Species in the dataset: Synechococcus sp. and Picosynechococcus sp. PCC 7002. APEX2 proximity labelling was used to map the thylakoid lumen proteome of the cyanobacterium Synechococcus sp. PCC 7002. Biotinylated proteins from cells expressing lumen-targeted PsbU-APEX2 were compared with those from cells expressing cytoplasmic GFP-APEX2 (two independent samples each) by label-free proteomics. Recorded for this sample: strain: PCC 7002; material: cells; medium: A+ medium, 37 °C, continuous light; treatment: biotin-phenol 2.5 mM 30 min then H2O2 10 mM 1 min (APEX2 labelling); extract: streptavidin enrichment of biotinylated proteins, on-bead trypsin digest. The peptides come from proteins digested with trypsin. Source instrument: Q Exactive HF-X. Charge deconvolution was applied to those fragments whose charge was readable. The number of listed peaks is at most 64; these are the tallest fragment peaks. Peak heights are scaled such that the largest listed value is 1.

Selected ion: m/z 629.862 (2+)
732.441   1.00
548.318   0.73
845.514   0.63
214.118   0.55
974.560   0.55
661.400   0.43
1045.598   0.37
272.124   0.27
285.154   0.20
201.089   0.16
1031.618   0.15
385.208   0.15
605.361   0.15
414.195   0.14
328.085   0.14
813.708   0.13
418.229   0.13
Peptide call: AAAAELALPLYR (almost certain, 99%)
Elemental formula: C58H95N15O16
Calculated monoisotopic mass: 1257.7081 Da
Measured neutral mass: 1257.709 Da
Residues whose order the peaks leave open: P9-R12
What each peak is: 214.12 [b3], 272.12 [internal AAE], 285.15 [b4], 385.21 [internal AAEL], 414.20 [b5], 548.32 [y4], 661.40 [y5], 732.44 [y6], 845.51 [y7], 974.56 [y8], 1045.60 [y9]